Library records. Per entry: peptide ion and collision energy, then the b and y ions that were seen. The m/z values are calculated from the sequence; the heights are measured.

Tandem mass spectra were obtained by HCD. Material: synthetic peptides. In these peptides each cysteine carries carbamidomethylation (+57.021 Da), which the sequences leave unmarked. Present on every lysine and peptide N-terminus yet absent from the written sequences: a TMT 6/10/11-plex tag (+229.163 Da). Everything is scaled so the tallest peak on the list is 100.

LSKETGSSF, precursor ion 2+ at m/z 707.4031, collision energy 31
1. 166.086  4 <y1>
2. 253.118  9 <y2>
3. 343.254  34 <b1>
4. 430.286  9 <b2>
5. 458.797  55 <b4++>
6. 498.219  2 <y5>
7. 509.321  40 <b5++>
8. 537.832  38 <b6++>
9. 581.348  100 <b7++>
10. 624.864  97 <b8++>
11. 787.544  2 <b3>
12. 916.587  6 <b4>
13. 984.520  9 <y7>
14. 1017.634  2 <b5>
15. 1071.552  53 <y8>
16. 1161.688  3 <b7>

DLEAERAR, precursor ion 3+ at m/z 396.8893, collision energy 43
1. 175.119  65 <y1>
2. 201.632  15 <y3++>
3. 246.156  22 <y2>
4. 266.154  2 <y4++>
5. 301.672  25 <y5++>
6. 345.197  100 <b1>
7. 366.193  6 <y6++>
8. 402.257  2 <y3>
9. 422.735  33 <y7++>
10. 458.281  44 <b2>
11. 472.256  5 <b6++>
12. 587.324  27 <b3>
13. 602.337  4 <y5>
14. 658.361  7 <b4>
15. 731.379  4 <y6>

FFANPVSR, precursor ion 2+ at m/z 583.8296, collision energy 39
1. 175.119  55 <y1>
2. 262.151  10 <y2>
3. 361.219  1 <y3>
4. 377.239  33 <b1>
5. 458.272  20 <y4>
6. 524.307  25 <b2>
7. 572.315  8 <y5>
8. 595.344  32 <b3>
9. 643.352  14 <y6>
10. 709.387  100 <b4>
11. 790.421  27 <y7>
12. 806.440  5 <b5>
13. 905.508  8 <b6>

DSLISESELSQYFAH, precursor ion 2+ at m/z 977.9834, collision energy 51
1. 156.077  100 <y1>
2. 227.114  19 <y2>
3. 345.197  28 <b1>
4. 432.229  58 <b2>
5. 545.313  63 <b3>
6. 658.397  41 <b4>
7. 745.429  13 <b5>
8. 874.472  12 <b6>
9. 961.504  10 <b7>
10. 1090.547  8 <b8>

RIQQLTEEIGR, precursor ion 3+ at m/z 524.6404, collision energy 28
1. 175.119  36 <y1>
2. 193.639  6 <b1++>
3. 232.140  10 <y2>
4. 250.181  2 <b2++>
5. 314.211  18 <b3++>
6. 345.224  62 <y3>
7. 352.682  6 <y6++>
8. 378.240  21 <b4++>
9. 386.271  3 <b1>
10. 434.782  20 <b5++>
11. 474.267  27 <y4>
12. 485.306  17 <b6++>
13. 499.355  8 <b2>
14. 549.827  47 <b7++>
15. 603.310  26 <y5>
16. 614.348  100 <b8++>
17. 670.890  19 <b9++>
18. 699.401  19 <b10++>
19. 704.357  39 <y6>
20. 817.441  10 <y7>
21. 945.500  5 <y8>

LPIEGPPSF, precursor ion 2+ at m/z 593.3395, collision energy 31
1. 166.086  3 <y1>
2. 253.118  1 <y2>
3. 343.254  23 <b1>
4. 350.171  9 <y3>
5. 440.307  4 <b2>
6. 447.224  20 <y4>
7. 504.245  3 <y5>
8. 553.391  18 <b3>
9. 682.434  27 <b4>
10. 739.455  100 <b5>
11. 836.508  3 <b6>
12. 1020.593  2 <b8>

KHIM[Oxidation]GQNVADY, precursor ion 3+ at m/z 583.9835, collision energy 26
1. 182.081  66 <y1>
2. 297.108  68 <y2>
3. 362.747  2 <b2++>
4. 368.145  11 <y3>
5. 419.289  3 <b3++>
6. 492.807  6 <b4++>
7. 521.318  2 <b5++>
8. 585.347  20 <b6++>
9. 642.368  90 <b7++>
10. 691.903  82 <b8++>
11. 727.421  100 <b9++>
12. 784.935  79 <b10++>

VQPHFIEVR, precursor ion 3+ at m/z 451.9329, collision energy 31
1. 175.119  17 <y1>
2. 274.187  45 <y2>
3. 329.239  19 <b1>
4. 346.208  51 <b4++>
5. 400.724  6 <y6++>
6. 403.230  14 <y3>
7. 419.742  21 <b5++>
8. 449.251  6 <y7++>
9. 457.297  100 <b2>
10. 476.284  6 <b6++>
11. 516.314  45 <y4>
12. 540.806  12 <b7++>
13. 554.350  7 <b3>
14. 663.382  90 <y5>
15. 691.409  11 <b4>
16. 800.441  15 <y6>
17. 897.494  8 <y7>

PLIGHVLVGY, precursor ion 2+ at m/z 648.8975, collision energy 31
1. 182.081  2 <y1>
2. 239.103  3 <y2>
3. 338.171  2 <y3>
4. 374.239  99 <b5++>
5. 423.774  100 <b6++>
6. 440.307  2 <b2>
7. 451.255  1 <y4>
8. 480.316  53 <b7++>
9. 529.850  11 <b8++>
10. 553.391  3 <b3>
11. 558.361  4 <b9++>
12. 610.413  15 <b4>
13. 747.471  17 <b5>
14. 846.540  7 <b6>
15. 959.624  3 <b7>

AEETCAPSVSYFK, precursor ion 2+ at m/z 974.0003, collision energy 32
1. 301.207  27 <b1>
2. 376.276  60 <y1>
3. 430.250  35 <b2>
4. 523.344  40 <y2>
5. 559.292  45 <b3>
6. 660.340  26 <b4>
7. 686.407  25 <y3>
8. 773.440  52 <y4>
9. 820.371  55 <b5>
10. 872.508  10 <y5>
11. 891.408  89 <b6>
12. 959.540  10 <y6>
13. 988.461  4 <b7>
14. 1056.593  100 <y7>
15. 1075.493  14 <b8>
16. 1127.630  25 <y8>
17. 1174.561  17 <b9>
18. 1261.593  12 <b10>
19. 1287.661  17 <y9>
20. 1388.708  17 <y10>
21. 1424.656  8 <b11>
22. 1517.751  9 <y11>
23. 1571.725  9 <b12>
24. 1646.793  7 <y12>

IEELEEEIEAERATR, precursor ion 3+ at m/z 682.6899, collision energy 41
1. 175.119  61 <y1>
2. 252.156  28 <y4++>
3. 276.167  8 <y2>
4. 316.677  2 <y5++>
5. 343.254  32 <b1>
6. 347.204  25 <y3>
7. 352.196  40 <y6++>
8. 416.717  6 <y7++>
9. 472.297  39 <b2>
10. 473.259  36 <y8++>
11. 503.305  9 <y4>
12. 537.781  19 <y9++>
13. 601.339  100 <b3>
14. 632.347  3 <y5>
15. 666.823  6 <y11++>
16. 703.385  11 <y6>
17. 714.424  62 <b4>
18. 723.365  17 <y12++>
19. 787.886  14 <y13++>
20. 832.427  9 <y7>
21. 843.466  68 <b5>
22. 850.433  5 <b12++>
23. 852.408  21 <y14++>
24. 936.475  14 <b14++>
25. 972.509  45 <b6>
26. 1074.554  7 <y9>
27. 1101.551  35 <b7>
28. 1203.596  4 <y10>
29. 1214.635  4 <b8>
30. 1332.639  3 <y11>
31. 1343.678  3 <b9>
32. 1414.715  1 <b10>
33. 1445.723  2 <y12>
34. 1543.758  1 <b11>

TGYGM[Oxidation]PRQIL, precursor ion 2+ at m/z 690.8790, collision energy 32
1. 132.102  13 <y1>
2. 245.186  22 <y2>
3. 331.218  79 <b1>
4. 373.245  6 <y3>
5. 388.239  28 <b2>
6. 504.760  68 <b7++>
7. 551.303  41 <b3>
8. 568.790  41 <b8++>
9. 608.324  33 <b4>
10. 625.332  91 <b9++>
11. 626.398  57 <y5>
12. 755.360  100 <b5>
13. 830.455  13 <y7>
14. 993.519  7 <y8>
15. 1050.540  25 <y9>

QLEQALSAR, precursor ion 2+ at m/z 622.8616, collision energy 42
1. 175.119  100 <y1>
2. 246.156  15 <y2>
3. 333.188  15 <y3>
4. 358.229  85 <b1>
5. 446.272  10 <y4>
6. 471.313  41 <b2>
7. 517.309  16 <y5>
8. 600.355  67 <b3>
9. 645.368  42 <y6>
10. 728.414  65 <b4>
11. 774.410  21 <y7>
12. 799.451  67 <b5>
13. 887.495  39 <y8>
14. 912.535  16 <b6>
15. 999.567  8 <b7>